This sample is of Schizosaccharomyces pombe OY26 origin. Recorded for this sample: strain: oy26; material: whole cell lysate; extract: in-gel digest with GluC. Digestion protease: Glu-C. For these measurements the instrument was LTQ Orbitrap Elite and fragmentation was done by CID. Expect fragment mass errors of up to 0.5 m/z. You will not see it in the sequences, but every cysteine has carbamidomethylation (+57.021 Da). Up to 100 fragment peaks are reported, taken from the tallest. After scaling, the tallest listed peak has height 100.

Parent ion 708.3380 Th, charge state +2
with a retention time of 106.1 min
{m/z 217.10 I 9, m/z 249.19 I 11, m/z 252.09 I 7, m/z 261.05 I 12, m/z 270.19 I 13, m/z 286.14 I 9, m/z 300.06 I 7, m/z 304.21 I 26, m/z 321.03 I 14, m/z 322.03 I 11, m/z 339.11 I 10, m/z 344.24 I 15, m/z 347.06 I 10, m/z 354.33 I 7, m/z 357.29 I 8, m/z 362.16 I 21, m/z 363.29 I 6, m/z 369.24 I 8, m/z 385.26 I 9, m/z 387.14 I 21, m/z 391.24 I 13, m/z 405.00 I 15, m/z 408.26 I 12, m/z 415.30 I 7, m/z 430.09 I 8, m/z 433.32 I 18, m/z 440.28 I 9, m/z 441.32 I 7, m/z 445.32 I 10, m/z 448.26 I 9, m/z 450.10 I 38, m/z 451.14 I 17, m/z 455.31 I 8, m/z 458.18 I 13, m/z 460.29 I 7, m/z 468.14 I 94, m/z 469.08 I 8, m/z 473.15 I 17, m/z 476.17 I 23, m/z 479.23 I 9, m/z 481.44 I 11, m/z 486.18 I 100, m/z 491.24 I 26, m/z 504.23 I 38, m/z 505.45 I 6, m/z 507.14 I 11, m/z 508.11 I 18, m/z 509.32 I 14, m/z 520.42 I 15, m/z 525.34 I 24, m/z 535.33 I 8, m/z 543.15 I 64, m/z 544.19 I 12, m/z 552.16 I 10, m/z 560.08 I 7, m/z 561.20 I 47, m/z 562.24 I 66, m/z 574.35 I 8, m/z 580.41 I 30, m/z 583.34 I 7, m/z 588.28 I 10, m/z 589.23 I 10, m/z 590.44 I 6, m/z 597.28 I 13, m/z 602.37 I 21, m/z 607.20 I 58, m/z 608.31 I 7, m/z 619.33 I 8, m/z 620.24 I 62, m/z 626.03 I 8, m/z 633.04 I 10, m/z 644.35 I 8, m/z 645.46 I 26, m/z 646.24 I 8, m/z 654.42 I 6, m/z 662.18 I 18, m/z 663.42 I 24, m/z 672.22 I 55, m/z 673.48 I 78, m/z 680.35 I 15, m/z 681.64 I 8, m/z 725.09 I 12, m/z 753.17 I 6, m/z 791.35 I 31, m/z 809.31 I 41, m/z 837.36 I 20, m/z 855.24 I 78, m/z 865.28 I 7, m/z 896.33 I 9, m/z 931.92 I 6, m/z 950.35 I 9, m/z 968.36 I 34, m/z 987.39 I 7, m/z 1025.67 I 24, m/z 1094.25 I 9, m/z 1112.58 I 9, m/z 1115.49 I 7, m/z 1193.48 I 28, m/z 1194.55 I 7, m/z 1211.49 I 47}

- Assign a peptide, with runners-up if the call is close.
  AQTFLFTSESVGE, 95%

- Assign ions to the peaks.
  855.24 is y8; 543.15 is b5-H2O; 607.20 is y6; 561.20 is b5; 1211.49 is b11; 809.31 is b7; 968.36 is y9; 791.35 is b7-H2O; 1193.48 is b11-H2O; 304.21 is y3; 391.24 is y4; 896.33 is b8; 448.26 is b4; 950.35 is y9-H2O; 1112.58 is b10; 430.09 is b4-H2O; 608.31 is y6 M+1; 1115.49 is y10